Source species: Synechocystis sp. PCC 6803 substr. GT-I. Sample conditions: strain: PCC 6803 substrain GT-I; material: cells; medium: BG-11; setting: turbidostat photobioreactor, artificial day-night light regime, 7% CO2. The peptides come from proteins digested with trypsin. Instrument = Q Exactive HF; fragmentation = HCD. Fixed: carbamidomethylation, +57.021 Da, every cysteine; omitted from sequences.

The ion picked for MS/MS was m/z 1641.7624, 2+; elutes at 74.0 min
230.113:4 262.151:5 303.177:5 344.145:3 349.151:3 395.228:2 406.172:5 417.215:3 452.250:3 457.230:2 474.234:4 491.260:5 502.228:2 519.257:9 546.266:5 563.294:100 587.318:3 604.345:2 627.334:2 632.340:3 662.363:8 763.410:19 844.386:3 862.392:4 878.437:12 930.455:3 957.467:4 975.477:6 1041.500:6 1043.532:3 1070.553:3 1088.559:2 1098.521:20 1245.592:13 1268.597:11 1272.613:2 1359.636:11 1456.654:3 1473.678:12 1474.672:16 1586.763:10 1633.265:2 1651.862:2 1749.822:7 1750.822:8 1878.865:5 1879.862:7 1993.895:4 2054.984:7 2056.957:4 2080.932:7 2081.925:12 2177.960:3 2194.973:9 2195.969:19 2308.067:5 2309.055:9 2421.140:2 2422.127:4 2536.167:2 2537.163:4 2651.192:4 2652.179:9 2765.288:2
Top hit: GYQGLIDDLLNSDEYLNNFGYDTVPYQR
Match probability: 99%
Mods: none
Theoretical neutral mass: 3281.5153 Da
Intensity explained: 90%
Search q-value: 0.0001
Source protein: Phycobilisome rod-core linker polypeptide CpcG (cpcG, P73093)
Position in protein: 133-160
Species: Synechocystis sp.
Order not shown by the fragments: G1-Q3, P25-Y26, Q27-R28
Labelled peaks: 303.177 = y2, 344.145 = IDD internal, 349.151 = b3, 406.172 = b4, 457.230 = LIDD internal, 491.260 = a5, 502.228 = b5-NH3, 519.257 = b5, 546.266 = y4-NH3, 563.294 = y4, 604.345 = a6, 632.340 = b6, 662.363 = y5, 763.410 = y6, 844.386 = b8-H2O, 862.392 = b8, 878.437 = y7, 957.467 = b9-H2O, 975.477 = b9, 1041.500 = y8, 1070.553 = b10-H2O, 1088.559 = b10, 1098.521 = y9, 1245.592 = y10, 1268.597 = y21 2+, 1272.613 = b12-NH3, 1359.636 = y11, 1456.654 = y12-NH3, 1473.678 = y12, 1474.672 = y12 isotope, 1586.763 = y13, 1633.265 = parent-NH3 2+, 1749.822 = y14, 1750.822 = y14 isotope, 1878.865 = y15, 1879.862 = y15 isotope, 1993.895 = y16, 2080.932 = y17, 2081.925 = y17 isotope, 2177.960 = y18-NH3, 2194.973 = y18, 2195.969 = y18 isotope, 2308.067 = y19, 2309.055 = y19 isotope, 2421.140 = y20, 2422.127 = y20 isotope, 2536.167 = y21, 2537.163 = y21 isotope, 2651.192 = y22, 2652.179 = y22 isotope